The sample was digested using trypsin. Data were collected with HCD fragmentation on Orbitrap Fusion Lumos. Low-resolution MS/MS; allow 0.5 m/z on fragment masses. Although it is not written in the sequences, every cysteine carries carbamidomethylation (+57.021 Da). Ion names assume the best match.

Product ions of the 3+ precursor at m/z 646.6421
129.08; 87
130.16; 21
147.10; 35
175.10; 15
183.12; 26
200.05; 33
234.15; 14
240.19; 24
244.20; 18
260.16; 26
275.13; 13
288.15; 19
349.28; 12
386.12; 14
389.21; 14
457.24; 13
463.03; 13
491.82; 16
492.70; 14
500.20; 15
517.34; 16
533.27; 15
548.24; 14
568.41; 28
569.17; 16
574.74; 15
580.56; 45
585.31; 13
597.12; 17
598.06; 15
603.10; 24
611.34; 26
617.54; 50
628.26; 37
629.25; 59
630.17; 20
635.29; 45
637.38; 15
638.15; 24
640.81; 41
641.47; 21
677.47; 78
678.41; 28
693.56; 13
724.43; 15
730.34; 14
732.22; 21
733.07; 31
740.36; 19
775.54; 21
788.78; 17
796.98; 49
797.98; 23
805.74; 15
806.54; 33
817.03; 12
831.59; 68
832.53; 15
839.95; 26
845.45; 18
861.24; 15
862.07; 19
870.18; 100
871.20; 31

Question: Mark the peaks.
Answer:
| m/z | ion |
|---|---|
| 147.10 | y1 |
| 260.16 | y2 |
| 389.21 | y3 |
| 617.54 | y5 |
| 730.34 | y6 |
| 845.45 | y7 |
| 491.82 | y8++ |
| 629.25 | y10++ |
| 677.47 | y11++ |
| 805.74 | y13++ |
| 870.18 | y14++ |
| 580.56 | y14+++ |
| 200.05 | b2 |
| 457.24 | b4 |
| 585.31 | b5 |
| 775.54 | b13++ |
| 839.95 | b14++ |
| 129.08 | y1-H2O |
| 183.12 | b2-NH3 |
| 640.81 | p-H2O+++ |

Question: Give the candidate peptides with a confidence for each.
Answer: AQKEQPCNHDINNELK
ID confidence: 99%
Could also be: none close

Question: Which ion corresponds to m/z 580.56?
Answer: Assignment for m/z 580.56: y14+++, i.e. the last 14 residues (KEQPCNHDINNELK), charge 3+.

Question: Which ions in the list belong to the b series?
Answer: b2, b4, b5, b13 and b14.

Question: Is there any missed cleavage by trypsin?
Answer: Yes; the enzyme missed 1, after K3.

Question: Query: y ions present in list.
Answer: y1, y2, y3, y5, y6, y7, y8, y10, y11, y13 and y14.